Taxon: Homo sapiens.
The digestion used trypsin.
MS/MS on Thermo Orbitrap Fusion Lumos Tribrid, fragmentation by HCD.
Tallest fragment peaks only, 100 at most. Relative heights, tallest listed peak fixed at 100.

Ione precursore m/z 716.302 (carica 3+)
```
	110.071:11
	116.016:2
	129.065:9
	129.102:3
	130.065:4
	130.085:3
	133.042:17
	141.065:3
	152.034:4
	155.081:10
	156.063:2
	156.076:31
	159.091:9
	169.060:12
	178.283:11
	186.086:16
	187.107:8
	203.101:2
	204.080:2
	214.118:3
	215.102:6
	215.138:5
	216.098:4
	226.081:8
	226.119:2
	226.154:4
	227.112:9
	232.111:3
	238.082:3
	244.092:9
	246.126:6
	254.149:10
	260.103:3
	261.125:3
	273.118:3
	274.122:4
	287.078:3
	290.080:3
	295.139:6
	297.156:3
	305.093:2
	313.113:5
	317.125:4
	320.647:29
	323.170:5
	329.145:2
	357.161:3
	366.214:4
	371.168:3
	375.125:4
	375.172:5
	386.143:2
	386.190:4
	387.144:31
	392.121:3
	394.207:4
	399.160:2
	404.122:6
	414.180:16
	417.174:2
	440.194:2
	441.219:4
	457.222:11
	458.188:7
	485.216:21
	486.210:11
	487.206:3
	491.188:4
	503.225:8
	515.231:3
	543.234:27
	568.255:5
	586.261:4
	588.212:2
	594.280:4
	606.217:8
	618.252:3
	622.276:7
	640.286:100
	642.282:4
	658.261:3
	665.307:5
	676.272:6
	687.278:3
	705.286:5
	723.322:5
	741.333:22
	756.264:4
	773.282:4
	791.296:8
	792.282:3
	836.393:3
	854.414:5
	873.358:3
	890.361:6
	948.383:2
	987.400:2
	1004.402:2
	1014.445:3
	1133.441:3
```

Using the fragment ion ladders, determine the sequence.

Precursor m/z 716.302, charge 3+, neutral mass 2145.884 Da.

y ions read from the C-terminal end; the starting point is water plus a proton (19.018):
y1 156.076: +137.058 = H
y2 227.112: +71.036 = A
y3 387.144: +160.032 = C(+57.02)
y4 486.210: +99.066 = V
y5 543.234: +57.024 = G
y6 640.286: +97.052 = P
y7 741.333: +101.047 = T
y8 854.414: +113.081 = L/I
y9 1014.445: +160.031 = C(+57.02)
Between the last y ion and the whole peptide (MH+): 1132.45 = an unresolved gap

b ladder from the N-terminus, baseline proton = 1.007:
b2 186.086: +185.079 = possibly A + N, or G + Q
b3 273.118: +87.032 = S
b5 417.174: +144.056 = possibly G + S
b7 676.272: +259.098 = possibly C(+57.02) + V, or M + Q
b8 791.296: +115.024 = D
b9 890.361: +99.065 = V
b10 1004.402: +114.041 = N
b11 1133.441: +129.039 = E

So far the sequence reads {185.079}S{144.056}{259.098}DVNEC(+57.02)LTPGVC(+57.02)AH, with masses in place of the unread parts. Mass does not tell L from I, so L stands for either.

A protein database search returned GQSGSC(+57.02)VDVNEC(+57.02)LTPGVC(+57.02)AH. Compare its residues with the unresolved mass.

185.079 = GQ (calculated 185.080)
144.056 = GS (calculated 144.053)
259.098 = C(+57.02)V (calculated 259.099)
Whole peptide: calculated 2145.888 Da, measured 2145.884.

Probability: 0.99
Fragment annotation: 640.286: y6 | 156.076: y1 | 387.144: y3 | 320.647: y6^2+ | 543.234: y5 | 741.333: y7 | 485.216: int. PGVC(+57.02)A | 133.042: C(cam) immonium | 414.180: int. PGVC(+57.02) | 186.086: b2 | 169.060: b2-NH3 | 110.071: H immonium | 486.210: y4 | 254.149: int. PGV | 155.081: int. PG | 227.112: y2 | 244.092: int. NE | 791.296: b8 | 226.081: int. NE-H2O | 187.107: int. VD-CO | 458.188: int. DVNE | 246.126: int. C(+57.02)L-CO | 676.272: b7 | 890.361: b9 | 404.122: int. NEC(+57.02) | 215.102: int. VD | 313.113: b4-NH3 | 723.322: y7-H2O | 215.138: int. LT | 854.414: y8 | 274.122: int. C(+57.02)L | 317.125: int. GVC(+57.02) | 773.282: b8-H2O | 216.098: int. QS | 1133.441: b11 | 1014.445: y9 | 658.261: b7-H2O | 273.118: b3 | 232.111: int. C(+57.02)V-CO | 290.080: int. EC(+57.02) | 214.118: int. VN | 836.393: y8-H2O | 371.168: y7^2+ | 392.121: int. SGSC(+57.02) | 260.103: int. C(+57.02)V | 287.078: int. GSC(+57.02)-H2O | 1004.402: b10 | 305.093: int. GSC(+57.02) | 329.145: int. DVN | 417.174: b5 | 399.160: b5-H2O